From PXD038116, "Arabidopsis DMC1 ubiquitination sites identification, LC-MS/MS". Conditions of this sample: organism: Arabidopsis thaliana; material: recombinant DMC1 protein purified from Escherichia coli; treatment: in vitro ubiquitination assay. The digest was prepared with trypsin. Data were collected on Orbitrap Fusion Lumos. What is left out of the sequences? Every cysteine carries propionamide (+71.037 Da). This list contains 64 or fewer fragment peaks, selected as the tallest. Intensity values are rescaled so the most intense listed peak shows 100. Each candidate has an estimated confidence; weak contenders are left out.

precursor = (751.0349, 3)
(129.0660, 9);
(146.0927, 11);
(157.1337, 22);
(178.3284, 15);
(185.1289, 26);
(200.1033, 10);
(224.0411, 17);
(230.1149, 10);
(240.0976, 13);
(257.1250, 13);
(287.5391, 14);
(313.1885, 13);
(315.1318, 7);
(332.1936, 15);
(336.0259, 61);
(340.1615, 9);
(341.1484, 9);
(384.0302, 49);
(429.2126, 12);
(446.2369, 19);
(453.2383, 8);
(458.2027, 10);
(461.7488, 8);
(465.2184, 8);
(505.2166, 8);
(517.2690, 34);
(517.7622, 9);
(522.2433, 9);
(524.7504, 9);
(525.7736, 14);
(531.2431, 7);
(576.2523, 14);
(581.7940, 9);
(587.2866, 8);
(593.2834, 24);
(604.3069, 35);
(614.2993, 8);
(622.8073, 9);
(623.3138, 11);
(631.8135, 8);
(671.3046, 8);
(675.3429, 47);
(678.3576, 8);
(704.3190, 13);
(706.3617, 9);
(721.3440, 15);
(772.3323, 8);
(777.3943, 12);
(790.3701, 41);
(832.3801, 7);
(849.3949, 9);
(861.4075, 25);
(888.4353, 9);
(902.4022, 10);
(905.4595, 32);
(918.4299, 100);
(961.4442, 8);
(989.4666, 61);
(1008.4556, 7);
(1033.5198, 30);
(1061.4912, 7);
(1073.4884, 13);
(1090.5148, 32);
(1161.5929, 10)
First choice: IAQQQHAQQQTAGADASANNAK 0.99
Chemical formula: C90H147N33O35 | Mass error: +4.1 ppm | Intensity explained: 62% | Backbone bonds with an ion: 16 of 21 | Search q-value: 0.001
Marked peaks: 129.0660 -> AG internal, 157.1337 -> a2, 185.1289 -> b2, 200.1033 -> AQ internal, 230.1149 -> QT internal, 257.1250 -> QQ internal, 313.1885 -> b3, 315.1318 -> AGAD internal, 332.1936 -> y3, 429.2126 -> y4-NH3, 446.2369 -> y4, 453.2383 -> b8(2+), 465.2184 -> QQHA internal, 517.2690 -> y5, 522.2433 -> QQQH internal, 604.3069 -> y6, 622.8073 -> b11-H2O(2+), 623.3138 -> b11-H2O(2+) 13C, 631.8135 -> b11(2+), 675.3429 -> y7, 706.3617 -> b6, 777.3943 -> b7, 790.3701 -> y8, 861.4075 -> y9, 888.4353 -> b8-NH3, 905.4595 -> b8, 918.4299 -> y10, 961.4442 -> y19-NH3(2+), 989.4666 -> y11, 1033.5198 -> b9, 1073.4884 -> y12-NH3, 1090.5148 -> y12